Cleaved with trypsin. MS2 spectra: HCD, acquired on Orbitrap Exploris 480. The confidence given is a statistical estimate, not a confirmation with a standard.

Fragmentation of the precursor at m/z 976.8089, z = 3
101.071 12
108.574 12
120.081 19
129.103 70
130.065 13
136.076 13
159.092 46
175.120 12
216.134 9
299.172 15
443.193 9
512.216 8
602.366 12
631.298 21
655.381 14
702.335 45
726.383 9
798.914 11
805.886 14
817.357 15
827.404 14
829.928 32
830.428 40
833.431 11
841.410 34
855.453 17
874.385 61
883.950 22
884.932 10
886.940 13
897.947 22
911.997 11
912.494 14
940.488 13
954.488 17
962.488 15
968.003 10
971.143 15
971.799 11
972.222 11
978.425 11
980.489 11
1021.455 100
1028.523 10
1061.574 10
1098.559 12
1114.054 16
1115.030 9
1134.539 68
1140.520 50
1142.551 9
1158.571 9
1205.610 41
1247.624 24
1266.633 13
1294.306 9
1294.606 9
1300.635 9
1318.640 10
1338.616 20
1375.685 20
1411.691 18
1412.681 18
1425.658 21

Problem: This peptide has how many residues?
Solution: Peptide length = 26 residues.

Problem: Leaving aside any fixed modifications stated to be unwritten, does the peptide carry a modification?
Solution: Yes, list cyclisation to pyroglutamate on the N-terminus and carbamidomethylation on C5.

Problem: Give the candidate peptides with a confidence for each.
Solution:
- [Gln->pyro-Glu]-QFTTC[Carbamidomethyl]LSRYPTSKGAIIFGDAPNNMR | 99%

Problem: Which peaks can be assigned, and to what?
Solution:
101.071: imm Q
120.081: imm F
136.076: imm Y
175.120: y1
216.134: internal SK
443.193: b4-H2O
631.298: y5
702.335: y6
805.886: b14++
817.357: y7
841.410: b15++
874.385: y8
897.947: b16++
954.488: b17++
971.143: precursor-NH3+++
1021.455: y9
1114.054: b20++
1134.539: y10
1140.520: b9
1247.624: y11
1300.635: y12-H2O
1338.616: b11
1375.685: y13
1425.658: b12

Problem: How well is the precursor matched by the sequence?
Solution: The calculated value is m/z 976.8092, and the resulting error is -0.3 ppm.

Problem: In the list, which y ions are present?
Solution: y1, y5, y6, y7, y8, y9, y10, y11 and y13.

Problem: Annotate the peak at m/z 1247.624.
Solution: m/z 1247.624: y11, the last 11 residues (IIFGDAPNNMR), charge 1+.